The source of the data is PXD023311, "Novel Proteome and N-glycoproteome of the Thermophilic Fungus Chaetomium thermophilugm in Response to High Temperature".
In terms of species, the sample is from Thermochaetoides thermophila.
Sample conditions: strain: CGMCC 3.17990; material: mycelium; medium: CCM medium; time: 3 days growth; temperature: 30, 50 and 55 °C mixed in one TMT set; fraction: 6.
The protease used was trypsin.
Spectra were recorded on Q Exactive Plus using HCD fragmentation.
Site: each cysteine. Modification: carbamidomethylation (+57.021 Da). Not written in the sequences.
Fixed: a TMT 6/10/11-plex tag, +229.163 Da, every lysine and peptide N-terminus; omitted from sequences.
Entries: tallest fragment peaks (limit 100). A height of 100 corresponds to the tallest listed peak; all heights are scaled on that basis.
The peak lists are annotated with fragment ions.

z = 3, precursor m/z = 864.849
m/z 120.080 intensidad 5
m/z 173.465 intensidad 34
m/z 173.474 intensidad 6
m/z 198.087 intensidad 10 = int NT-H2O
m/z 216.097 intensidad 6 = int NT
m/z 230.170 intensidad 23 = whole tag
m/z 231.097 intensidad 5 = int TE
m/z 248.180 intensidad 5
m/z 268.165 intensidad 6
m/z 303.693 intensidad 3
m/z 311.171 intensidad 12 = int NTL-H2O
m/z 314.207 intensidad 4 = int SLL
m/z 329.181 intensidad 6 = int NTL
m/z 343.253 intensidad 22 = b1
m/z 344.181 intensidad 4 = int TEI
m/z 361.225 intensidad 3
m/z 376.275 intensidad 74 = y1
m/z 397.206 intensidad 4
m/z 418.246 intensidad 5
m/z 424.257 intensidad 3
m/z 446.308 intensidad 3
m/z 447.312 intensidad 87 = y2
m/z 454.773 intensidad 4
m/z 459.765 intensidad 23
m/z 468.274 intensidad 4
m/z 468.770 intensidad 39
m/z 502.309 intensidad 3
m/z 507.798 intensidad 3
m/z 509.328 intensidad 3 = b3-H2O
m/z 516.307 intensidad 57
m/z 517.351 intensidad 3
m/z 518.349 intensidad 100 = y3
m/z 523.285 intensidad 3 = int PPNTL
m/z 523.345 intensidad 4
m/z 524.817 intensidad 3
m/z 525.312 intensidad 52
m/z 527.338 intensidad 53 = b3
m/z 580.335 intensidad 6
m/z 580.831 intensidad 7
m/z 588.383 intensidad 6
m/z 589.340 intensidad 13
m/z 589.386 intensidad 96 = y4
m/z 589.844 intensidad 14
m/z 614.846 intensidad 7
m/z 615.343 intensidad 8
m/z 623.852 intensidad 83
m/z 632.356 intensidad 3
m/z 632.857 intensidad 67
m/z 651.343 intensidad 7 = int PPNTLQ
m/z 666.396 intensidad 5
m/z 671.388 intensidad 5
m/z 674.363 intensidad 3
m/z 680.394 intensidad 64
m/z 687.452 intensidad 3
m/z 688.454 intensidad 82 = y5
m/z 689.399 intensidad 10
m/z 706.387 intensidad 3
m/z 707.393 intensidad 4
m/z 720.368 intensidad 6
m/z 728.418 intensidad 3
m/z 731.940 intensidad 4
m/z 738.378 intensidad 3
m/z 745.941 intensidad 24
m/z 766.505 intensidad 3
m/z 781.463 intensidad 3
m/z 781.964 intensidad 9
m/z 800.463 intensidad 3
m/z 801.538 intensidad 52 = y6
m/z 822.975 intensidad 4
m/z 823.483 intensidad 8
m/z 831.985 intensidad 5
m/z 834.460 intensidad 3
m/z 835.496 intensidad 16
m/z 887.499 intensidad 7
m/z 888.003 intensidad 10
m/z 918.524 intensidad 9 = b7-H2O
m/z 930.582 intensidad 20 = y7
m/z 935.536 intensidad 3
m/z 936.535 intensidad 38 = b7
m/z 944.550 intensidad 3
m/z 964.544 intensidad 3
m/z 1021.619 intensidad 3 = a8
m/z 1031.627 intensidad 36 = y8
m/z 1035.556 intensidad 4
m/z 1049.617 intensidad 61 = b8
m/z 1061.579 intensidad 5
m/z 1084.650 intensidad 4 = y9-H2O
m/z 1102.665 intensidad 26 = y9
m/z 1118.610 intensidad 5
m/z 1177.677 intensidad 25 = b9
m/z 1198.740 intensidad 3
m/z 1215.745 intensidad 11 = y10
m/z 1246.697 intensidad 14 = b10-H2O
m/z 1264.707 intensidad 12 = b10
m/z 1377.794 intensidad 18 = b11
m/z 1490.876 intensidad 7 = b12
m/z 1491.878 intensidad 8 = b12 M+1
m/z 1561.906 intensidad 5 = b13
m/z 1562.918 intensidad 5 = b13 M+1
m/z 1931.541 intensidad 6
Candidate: LPSPPNTLQSLLATEIVAAAK, 0.99
Modifications: only the fixed ones
Molecular formula: C112[13C]8H204N26[15N]2O34
Calculated monoisotopic mass: 2591.5304 Da
Matched intensity: 57%
Order not fixed by the main ion series: P2-S3, P4-T7